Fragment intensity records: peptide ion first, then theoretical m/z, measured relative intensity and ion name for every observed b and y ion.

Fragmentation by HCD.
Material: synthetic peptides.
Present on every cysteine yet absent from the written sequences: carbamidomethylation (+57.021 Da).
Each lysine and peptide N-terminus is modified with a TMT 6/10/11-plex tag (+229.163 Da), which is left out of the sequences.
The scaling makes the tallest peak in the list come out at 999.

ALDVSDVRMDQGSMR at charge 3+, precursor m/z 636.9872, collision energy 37
540.258: 999 = y9(2+)
830.446: 420 = b6
529.318: 250 = b3
175.119: 190 = y1
578.271: 170 = y5
690.822: 130 = y12(2+)
666.345: 120 = b10(2+)
301.207: 80 = b1
628.387: 80 = b4
824.339: 60 = y7
693.298: 50 = y6
802.401: 50 = b13(2+)
414.291: 40 = b2
867.921: 40 = b14(2+)
715.419: 30 = b5
758.885: 30 = b12(2+)
450.213: 20 = y4
490.724: 20 = y8(2+)
543.311: 20 = b8(2+)
730.374: 10 = b11(2+)
929.514: 10 = b7

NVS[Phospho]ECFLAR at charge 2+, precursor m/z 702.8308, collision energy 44
175.119: 999 = y1
344.213: 480 = b1
666.339: 190 = y5
246.156: 150 = y2
443.282: 150 = b2
359.240: 70 = y3
506.309: 60 = y4
795.382: 40 = y6

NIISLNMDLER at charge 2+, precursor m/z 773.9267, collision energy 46
175.119: 999 = y1
344.213: 919 = b1
457.297: 480 = b2
417.246: 440 = y3
657.413: 280 = b4
570.381: 270 = b3
304.162: 90 = y2
884.540: 70 = b6
770.497: 60 = b5
532.273: 40 = y4
977.472: 40 = y8
890.440: 30 = y7
663.313: 20 = y5
777.356: 20 = y6
1090.556: 20 = y9
1130.608: 20 = b8
1203.640: 10 = y10

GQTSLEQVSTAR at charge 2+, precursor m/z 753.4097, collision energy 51
603.330: 999 = b4
175.119: 989 = y1
415.250: 559 = b2
287.192: 549 = b1
516.298: 460 = b3
716.414: 370 = b5
845.457: 310 = b6
246.156: 200 = y2
347.204: 110 = y3
434.236: 110 = y4
661.363: 90 = y6
533.304: 70 = y5
973.515: 70 = b7
790.405: 20 = y7
990.521: 20 = y9
903.489: 10 = y8

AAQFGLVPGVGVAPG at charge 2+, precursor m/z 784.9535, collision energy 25
916.545: 999 = b7
173.092: 539 = y2
1396.815: 220 = b13
244.129: 190 = y3
653.362: 170 = y8
817.477: 150 = b6
1325.778: 90 = b12
1169.688: 50 = b10
1226.709: 40 = b11
647.371: 20 = b4
704.393: 20 = b5
1070.620: 20 = b9

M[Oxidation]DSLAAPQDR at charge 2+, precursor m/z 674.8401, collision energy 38
175.119: 999 = y1
770.416: 619 = y7
857.448: 390 = y8
515.257: 330 = y4
657.331: 160 = y6
586.294: 140 = y5
972.474: 140 = y9
834.423: 130 = b6
763.386: 110 = b5
492.233: 90 = b2
290.146: 50 = y2
377.206: 50 = b1
579.265: 50 = b3
692.349: 50 = b4
385.711: 20 = y7(2+)
1174.561: 20 = b9
418.204: 10 = y3

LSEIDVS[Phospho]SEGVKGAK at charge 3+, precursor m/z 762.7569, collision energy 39
343.254: 999 = b1
787.440: 989 = b5
509.345: 869 = y6(2+)
376.276: 829 = y1
559.329: 669 = b3
504.334: 599 = y3
430.286: 559 = b2
617.382: 410 = y8(2+)
431.300: 400 = y4(2+)
672.413: 370 = b4
861.592: 170 = y4
447.313: 140 = y2
886.508: 140 = b6
480.834: 130 = y5(2+)
573.866: 110 = y7(2+)

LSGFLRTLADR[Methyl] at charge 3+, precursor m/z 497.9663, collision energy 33
652.382: 999 = b10(2+)
189.135: 719 = y1
589.330: 280 = y5
634.376: 270 = b4
452.284: 200 = b6(2+)
487.308: 150 = b3
488.283: 140 = y4
575.322: 140 = y10(2+)
375.199: 120 = y3
594.869: 90 = b9(2+)
559.350: 60 = b8(2+)
747.460: 60 = b5
343.254: 50 = b1
304.162: 30 = y2
373.219: 30 = y6(2+)

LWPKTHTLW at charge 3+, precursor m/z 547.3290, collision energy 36
542.850: 999 = b5(2+)
492.326: 490 = b4(2+)
343.254: 330 = b1
611.379: 320 = b6(2+)
529.334: 280 = b2
205.097: 180 = y1
661.903: 100 = b7(2+)
318.181: 80 = y2
626.386: 20 = b3
718.445: 20 = b8(2+)

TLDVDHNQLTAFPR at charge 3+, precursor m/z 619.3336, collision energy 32
773.424: 999 = b5
591.325: 679 = y5
512.767: 639 = b7(2+)
559.329: 559 = b3
576.796: 539 = b8(2+)
704.409: 500 = y6
455.745: 470 = b6(2+)
832.468: 380 = y7
946.510: 380 = y8
542.288: 220 = y9(2+)
490.277: 200 = y4
272.172: 160 = y2
633.338: 140 = b9(2+)
658.397: 130 = b4
419.240: 100 = y3
649.336: 80 = y11(2+)
910.483: 80 = b6
175.119: 70 = y1
444.302: 50 = b2
719.380: 50 = b11(2+)
331.218: 40 = b1
683.862: 40 = b10(2+)
599.802: 30 = y10(2+)
1083.569: 30 = y9
763.392: 20 = y13(2+)
792.915: 20 = b12(2+)
841.441: 20 = b13(2+)
1024.526: 20 = b7
706.849: 10 = y12(2+)
1198.596: 10 = y10

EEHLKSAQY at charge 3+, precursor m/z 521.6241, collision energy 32
627.366: 999 = b7(2+)
182.081: 757 = y1
548.332: 742 = b5(2+)
625.314: 599 = b3
313.161: 585 = b3(2+)
488.255: 400 = b2
591.848: 400 = b6(2+)
691.396: 342 = b8(2+)
825.467: 328 = y5
938.551: 171 = y6
310.140: 157 = y2
369.703: 143 = b4(2+)
359.213: 128 = b1

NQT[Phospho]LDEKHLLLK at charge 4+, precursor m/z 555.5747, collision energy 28
602.444: 999 = y3
523.004: 899 = y9(3+)
489.360: 829 = y2
539.952: 649 = b9(3+)
376.276: 539 = y1
446.967: 539 = y7(3+)
502.257: 509 = b8(3+)
577.646: 420 = b10(3+)
403.953: 190 = y6(3+)
715.528: 170 = y4
752.882: 150 = b8(2+)
485.310: 120 = y8(3+)
684.352: 110 = b7(2+)
426.797: 80 = y5(2+)
727.461: 70 = y8(2+)
881.397: 50 = b5